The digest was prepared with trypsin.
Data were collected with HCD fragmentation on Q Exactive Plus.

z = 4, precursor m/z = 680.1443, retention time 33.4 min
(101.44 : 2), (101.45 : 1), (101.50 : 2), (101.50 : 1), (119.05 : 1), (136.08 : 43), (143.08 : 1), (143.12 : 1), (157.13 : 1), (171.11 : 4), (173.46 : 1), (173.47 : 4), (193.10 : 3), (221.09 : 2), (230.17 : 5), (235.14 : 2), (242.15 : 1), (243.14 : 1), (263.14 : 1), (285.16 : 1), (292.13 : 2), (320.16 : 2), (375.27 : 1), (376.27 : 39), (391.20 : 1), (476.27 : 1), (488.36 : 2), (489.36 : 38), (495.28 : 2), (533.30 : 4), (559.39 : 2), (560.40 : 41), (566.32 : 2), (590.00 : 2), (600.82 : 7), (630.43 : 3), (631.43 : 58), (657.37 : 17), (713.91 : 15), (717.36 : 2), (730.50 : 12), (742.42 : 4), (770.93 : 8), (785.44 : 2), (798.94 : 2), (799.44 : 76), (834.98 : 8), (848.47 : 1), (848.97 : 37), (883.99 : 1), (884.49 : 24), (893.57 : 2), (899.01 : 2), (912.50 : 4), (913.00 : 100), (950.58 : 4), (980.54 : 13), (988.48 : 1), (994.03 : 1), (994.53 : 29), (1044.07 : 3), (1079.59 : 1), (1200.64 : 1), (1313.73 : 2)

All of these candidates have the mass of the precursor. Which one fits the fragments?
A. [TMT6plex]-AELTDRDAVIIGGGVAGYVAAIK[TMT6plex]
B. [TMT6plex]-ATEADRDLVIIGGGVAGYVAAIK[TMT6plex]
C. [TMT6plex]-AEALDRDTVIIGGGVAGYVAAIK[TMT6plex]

Option B: [TMT6plex]-ATEADRDLVIIGGGVAGYVAAIK[TMT6plex]. b and y ions with a match: 21 for A, 23 for B and 21 for C.

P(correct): 99%
Labelled peaks: 136.08: imm Y, 143.08: int AA, 143.12: int IG-CO, 171.11: int IG, 193.10: int GY-CO, 221.09: int GY, 230.17: tag ion, 235.14: int YV-CO, 242.15: int VAA, 263.14: int YV, 285.16: int IGGG, 292.13: int AGY, 320.16: int GYV, 376.27: y1, 391.20: int VAGY, 489.36: y2, 560.40: y3, 600.82: b9(2+), 631.43: y4, 657.37: b10(2+), 713.91: b11(2+), 717.36: b5, 730.50: y5, 742.42: b12(2+), 770.93: b13(2+), 799.44: b14(2+), 848.97: b15(2+), 884.49: b16(2+), 893.57: y6, 913.00: b17(2+), 950.58: y7, 988.48: b7, 994.53: b18(2+), 1044.07: b19(2+), 1079.59: b20(2+), 1200.64: b9, 1313.73: b10